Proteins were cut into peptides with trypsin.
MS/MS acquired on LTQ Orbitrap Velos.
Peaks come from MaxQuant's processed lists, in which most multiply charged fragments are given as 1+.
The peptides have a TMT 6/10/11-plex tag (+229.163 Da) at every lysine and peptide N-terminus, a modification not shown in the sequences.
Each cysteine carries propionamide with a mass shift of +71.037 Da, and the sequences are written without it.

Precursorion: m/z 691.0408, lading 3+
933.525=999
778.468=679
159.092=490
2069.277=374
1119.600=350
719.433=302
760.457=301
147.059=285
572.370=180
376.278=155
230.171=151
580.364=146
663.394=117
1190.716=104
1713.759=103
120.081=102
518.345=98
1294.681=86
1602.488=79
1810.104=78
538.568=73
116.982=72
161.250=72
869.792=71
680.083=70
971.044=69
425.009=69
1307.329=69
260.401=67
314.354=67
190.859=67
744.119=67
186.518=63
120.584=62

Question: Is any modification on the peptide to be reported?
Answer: None to report.

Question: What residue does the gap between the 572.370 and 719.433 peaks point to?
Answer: The match is phenylalanine (F): gap 147.063, residue mass 147.068.

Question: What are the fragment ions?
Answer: immonium F (120.081), immonium W (159.092), cleaved tag (230.171), y1 (376.278), b3 (572.370), y3 (580.364), y4-H2O (663.394), b4 (719.433), y5-H2O (760.457), y5 (778.468), b6 (933.525), b7 (1119.600)

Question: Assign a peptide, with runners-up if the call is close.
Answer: TIQFVDWCPTGFK
P(correct): 99%
Not ruled out: none found

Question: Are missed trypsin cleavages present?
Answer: Count: 0.

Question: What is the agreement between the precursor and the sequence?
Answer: The mass error is -0.4 ppm, as the calculated m/z is 691.0411.

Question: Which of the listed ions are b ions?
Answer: b3, b4, b6 and b7.

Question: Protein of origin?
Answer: Tubulin alpha-1A chain (Tuba1a, P68369), residues 340 to 352; number of other genes with the same peptide: 4.